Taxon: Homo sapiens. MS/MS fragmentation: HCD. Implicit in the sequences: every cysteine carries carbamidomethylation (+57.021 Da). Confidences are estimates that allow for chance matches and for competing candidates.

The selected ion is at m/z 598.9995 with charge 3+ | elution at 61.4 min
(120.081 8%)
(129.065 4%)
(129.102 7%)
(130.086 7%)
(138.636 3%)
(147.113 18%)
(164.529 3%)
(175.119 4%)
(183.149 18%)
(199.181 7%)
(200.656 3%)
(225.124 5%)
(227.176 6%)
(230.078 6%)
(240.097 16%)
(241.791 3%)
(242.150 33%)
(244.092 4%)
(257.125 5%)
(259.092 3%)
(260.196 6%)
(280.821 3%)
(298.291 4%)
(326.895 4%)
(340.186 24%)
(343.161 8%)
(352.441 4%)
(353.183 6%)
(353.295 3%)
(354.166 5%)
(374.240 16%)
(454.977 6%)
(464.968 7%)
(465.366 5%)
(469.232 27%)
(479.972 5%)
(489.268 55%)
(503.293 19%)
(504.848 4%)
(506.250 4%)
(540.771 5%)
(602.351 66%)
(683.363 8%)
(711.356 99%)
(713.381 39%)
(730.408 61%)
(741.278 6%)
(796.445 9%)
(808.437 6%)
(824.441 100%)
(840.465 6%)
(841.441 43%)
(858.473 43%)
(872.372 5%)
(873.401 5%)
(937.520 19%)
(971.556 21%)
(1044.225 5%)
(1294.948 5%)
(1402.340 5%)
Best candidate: PIEEELLLQQIDNIK [0.99]
Explained intensity: 82%
Backbone bonds with an ion: 11 of 14
Source protein: Rabenosyn-5 (RBSN, Q9H1K0)
Protein positions: 733-747
Taxon: Homo sapiens
Precursor neutral mass: 1793.977 Da
Labelled peaks:
y1-H2O	129.102
y1-NH3	130.086
y1	147.113
a2	183.149
int(LL-CO)	199.181
int(LL)	227.176
int(DN)	230.078
int(LQ)	242.150
int(QQ)	257.125
int(EE)	259.092
y2	260.196
b3	340.186
int(IDN)	343.161
y3	374.240
b4	469.232
y4	489.268
y5	602.351
a6	683.363
b6	711.356
y6-NH3	713.381
y6	730.408
a7	796.445
b7	824.441
y7-H2O	840.465
y7-NH3	841.441
y7	858.473
b8	937.520
y8	971.556